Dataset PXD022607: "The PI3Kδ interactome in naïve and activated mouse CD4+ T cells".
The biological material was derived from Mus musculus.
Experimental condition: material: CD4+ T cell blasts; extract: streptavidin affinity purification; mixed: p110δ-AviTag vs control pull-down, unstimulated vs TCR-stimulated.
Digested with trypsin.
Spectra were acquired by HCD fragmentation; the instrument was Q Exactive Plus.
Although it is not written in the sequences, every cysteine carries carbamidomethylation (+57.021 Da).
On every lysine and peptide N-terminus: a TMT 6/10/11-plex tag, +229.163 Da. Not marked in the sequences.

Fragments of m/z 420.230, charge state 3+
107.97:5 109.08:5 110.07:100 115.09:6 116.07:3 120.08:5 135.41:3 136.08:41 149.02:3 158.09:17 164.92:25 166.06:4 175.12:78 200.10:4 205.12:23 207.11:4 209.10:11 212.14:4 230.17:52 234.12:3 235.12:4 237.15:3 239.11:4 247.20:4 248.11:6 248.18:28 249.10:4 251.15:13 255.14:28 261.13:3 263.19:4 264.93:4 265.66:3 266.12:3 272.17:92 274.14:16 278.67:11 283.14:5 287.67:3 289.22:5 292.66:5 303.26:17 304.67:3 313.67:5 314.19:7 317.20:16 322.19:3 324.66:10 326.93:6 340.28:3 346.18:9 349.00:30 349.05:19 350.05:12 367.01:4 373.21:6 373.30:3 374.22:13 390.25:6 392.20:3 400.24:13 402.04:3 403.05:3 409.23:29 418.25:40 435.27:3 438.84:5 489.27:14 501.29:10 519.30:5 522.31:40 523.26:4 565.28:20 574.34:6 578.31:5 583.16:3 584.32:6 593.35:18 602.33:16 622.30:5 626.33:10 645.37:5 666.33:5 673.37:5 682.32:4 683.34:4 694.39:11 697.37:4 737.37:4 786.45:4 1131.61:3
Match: STM(ox)TALHPR
Assignment confidence: 0.99
Modifications: oxidation on M3
Backbone bonds with an ion: 8 of 8
Source protein: Epididymis-specific alpha-mannosidase (Man2b2, O54782)
Residues: 839-847
Species: Mus musculus
Fragment assignments:
110.07 → imm(H)
158.09 → y1-NH3
175.12 → y1
205.12 → y3++
230.17 → cleaved tag
235.12 → int HP
251.15 → int LH
255.14 → y2-NH3
272.17 → y2
317.20 → b1
322.19 → int ALH
390.25 → a2
392.20 → y3-NH3
400.24 → b2-H2O
409.23 → y3
418.25 → b2
501.29 → b3-CH4SO
522.31 → y4
565.28 → b3
593.35 → y5
602.33 → b4-CH4SO
666.33 → b4
673.37 → b5-CH4SO
694.39 → y6
737.37 → b5
786.45 → b6-CH4SO